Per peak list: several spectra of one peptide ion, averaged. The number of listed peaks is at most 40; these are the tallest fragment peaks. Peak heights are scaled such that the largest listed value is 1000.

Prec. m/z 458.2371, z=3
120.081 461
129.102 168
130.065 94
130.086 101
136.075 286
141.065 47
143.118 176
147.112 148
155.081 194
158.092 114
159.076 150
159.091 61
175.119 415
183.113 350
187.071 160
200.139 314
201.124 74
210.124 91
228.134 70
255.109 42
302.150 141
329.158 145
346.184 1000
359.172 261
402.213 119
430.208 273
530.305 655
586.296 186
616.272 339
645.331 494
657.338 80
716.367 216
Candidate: QVPGFGAADALGNR
Conf.: high, 99%
Chemical formula: C59H93N19O19
Calculated monoisotopic mass: 1371.6895 Da
Matched intensity: 73%
Backbone bonds with an ion: 7 of 13
Peak assignments:
  175.119 y1
  346.184 y3
  530.305 y5
  645.331 y6
  716.367 y7
  228.134 b2
  586.296 b6
  657.338 b7
  158.092 y1-NH3
  329.158 y3-NH3
  210.124 b2-H2O
  200.139 a2
  155.081 PG internal
  159.076 AD-CO internal
  187.071 AD internal
  302.150 PGF internal
  359.172 PGFG internal
  430.208 PGFGA internal
  120.081 F immonium

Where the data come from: Organism(s): Homo sapiens. Which fragmentation method? HCD.